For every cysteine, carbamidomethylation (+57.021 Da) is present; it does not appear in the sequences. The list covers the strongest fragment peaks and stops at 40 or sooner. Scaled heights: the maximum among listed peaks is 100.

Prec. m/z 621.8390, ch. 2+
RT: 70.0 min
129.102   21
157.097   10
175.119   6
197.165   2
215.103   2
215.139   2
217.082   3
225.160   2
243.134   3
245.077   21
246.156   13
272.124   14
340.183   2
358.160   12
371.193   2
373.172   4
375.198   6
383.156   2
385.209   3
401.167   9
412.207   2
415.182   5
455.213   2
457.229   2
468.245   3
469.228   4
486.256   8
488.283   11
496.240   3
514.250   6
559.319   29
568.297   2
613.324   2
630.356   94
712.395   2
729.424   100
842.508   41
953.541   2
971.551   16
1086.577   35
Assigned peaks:
y1: 175.119
y2: 246.156
y3: 375.198
y4: 488.283
y5: 559.319
y6: 630.356
y7: 729.424
y8: 842.508
y9: 971.551
y10: 1086.577
b2: 157.097
b3: 272.124
b4: 401.167
b5: 514.250
b6: 613.324
y7-NH3: 712.395
y9-H2O: 953.541
b4-H2O: 383.156
b5-H2O: 496.240
a2: 129.102
a4: 373.172
a5: 486.256
internal-VD: 215.103
internal-EL-CO: 215.139
internal-DE-CO: 217.082
internal-EL: 243.134
internal-DE: 245.077
internal-DEL: 358.160
internal-AALE: 385.209
internal-VDEL: 457.229
Rank 1: GVDELVAALEAR
ID confidence: 99%
Formula: C53H91N15O19 | Theoretical neutral mass: 1241.6616 Da | Intensity explained: 95%

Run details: Digest: trypsin. Mass spectrometer used: Orbitrap Exploris 480.